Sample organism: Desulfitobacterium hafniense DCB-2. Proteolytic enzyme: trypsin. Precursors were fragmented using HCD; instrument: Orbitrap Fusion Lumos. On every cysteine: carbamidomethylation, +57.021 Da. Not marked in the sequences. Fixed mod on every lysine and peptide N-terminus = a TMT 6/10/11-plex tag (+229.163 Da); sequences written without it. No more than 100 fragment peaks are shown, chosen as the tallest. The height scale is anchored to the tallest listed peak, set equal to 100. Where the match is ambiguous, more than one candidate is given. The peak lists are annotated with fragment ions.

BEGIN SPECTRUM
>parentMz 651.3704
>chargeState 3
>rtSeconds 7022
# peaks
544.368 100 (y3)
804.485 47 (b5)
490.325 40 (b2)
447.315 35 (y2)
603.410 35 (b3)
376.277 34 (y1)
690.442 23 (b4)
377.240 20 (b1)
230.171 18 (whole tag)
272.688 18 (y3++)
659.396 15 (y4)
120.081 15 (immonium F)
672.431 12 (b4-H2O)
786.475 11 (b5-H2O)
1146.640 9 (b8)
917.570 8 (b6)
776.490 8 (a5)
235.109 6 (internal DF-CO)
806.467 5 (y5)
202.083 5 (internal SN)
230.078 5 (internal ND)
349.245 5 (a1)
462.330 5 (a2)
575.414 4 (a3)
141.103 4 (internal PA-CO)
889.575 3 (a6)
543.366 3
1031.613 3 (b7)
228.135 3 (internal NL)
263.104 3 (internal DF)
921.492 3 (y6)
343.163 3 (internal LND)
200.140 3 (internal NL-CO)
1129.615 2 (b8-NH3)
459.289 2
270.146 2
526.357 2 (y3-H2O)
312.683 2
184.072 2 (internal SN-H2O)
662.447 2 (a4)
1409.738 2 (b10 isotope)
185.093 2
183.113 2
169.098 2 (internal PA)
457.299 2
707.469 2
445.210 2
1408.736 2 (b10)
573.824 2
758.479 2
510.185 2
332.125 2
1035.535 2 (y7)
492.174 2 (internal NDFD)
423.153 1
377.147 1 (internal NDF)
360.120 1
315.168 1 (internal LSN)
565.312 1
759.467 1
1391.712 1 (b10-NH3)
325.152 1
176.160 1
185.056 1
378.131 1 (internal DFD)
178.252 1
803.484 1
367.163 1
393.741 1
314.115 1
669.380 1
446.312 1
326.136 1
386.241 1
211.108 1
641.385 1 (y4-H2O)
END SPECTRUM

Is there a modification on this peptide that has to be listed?
No, none.

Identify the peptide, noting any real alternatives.
FLLSNLNDFDPAK (prob. 99%)

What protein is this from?
Isoleucine--tRNA ligase (ileS, B8FT35), residues 653 to 665.

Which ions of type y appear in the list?
y1, y2, y3, y4, y5, y6 and y7.